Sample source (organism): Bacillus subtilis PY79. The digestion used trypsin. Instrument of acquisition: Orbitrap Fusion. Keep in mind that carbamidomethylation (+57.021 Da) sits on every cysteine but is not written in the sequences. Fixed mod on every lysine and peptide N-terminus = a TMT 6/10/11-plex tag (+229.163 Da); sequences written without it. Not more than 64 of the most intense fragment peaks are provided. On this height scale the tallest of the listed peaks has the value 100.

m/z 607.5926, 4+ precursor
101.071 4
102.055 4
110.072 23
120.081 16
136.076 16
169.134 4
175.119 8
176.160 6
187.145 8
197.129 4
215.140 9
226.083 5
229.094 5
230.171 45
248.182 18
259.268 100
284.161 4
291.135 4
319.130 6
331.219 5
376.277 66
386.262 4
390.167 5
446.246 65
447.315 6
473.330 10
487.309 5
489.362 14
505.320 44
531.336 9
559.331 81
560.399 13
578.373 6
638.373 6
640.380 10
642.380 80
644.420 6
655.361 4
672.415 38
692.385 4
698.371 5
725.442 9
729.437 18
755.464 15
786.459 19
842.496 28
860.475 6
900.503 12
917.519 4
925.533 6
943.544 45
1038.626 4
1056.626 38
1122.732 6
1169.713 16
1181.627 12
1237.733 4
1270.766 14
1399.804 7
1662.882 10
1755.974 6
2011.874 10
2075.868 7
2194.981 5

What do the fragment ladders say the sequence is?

Charge 4+ and m/z 607.5926 put the neutral mass of the precursor at 2426.341 Da.

Series: y; read from: C-terminus; start: water plus a proton (19.018):
y1 376.277: +357.259 = K(+229.16)
y2 505.320: +129.043 = E
y3 642.380: +137.060 = H
y4 755.464: +113.084 = L/I
y5 842.496: +87.032 = S
y6 943.544: +101.048 = T
y7 1056.626: +113.082 = L/I
y8 1169.713: +113.087 = L/I
y9 1270.766: +101.053 = T
y10 1399.804: +129.038 = E
Taking the last y ion from MH+ leaves 1027.54 = unidentified residues

Here is the b series, read from the N-terminus and starting from a proton (1.007):
b1 331.219: +330.212 = T with the terminal +229.16
b2 446.246: +115.027 = D
b3 559.331: +113.085 = L/I
b4 672.415: +113.084 = L/I
b5 729.437: +57.022 = G
b6 786.459: +57.022 = G
b7 900.503: +114.044 = N

Given the precursor mass, the b ion at 900.503 and the y ion at 1399.804 break bonds that are 128.05 apart: Q

The matching peptide is TDLIGGNQETLLTSIHEK; 2426.342 Da is its calculated mass. Note that the steps do not separate L from I.

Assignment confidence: 99%
What each peak is:
- 101.071: immonium Q
- 102.055: immonium E
- 110.072: immonium H
- 187.145: internal TL-CO
- 197.129: internal TL-H2O
- 215.140: internal TL
- 229.094: internal GGN
- 230.171: cleaved tag
- 331.219: b1
- 376.277: y1
- 446.246: b2
- 487.309: y2-H2O
- 505.320: y2
- 531.336: a3
- 559.331: b3
- 642.380: y3
- 644.420: a4
- 672.415: b4
- 729.437: b5
- 755.464: y4
- 786.459: b6
- 842.496: y5
- 900.503: b7
- 925.533: y6-H2O
- 943.544: y6
- 1038.626: y7-H2O
- 1056.626: y7
- 1169.713: y8
- 1270.766: y9
- 1399.804: y10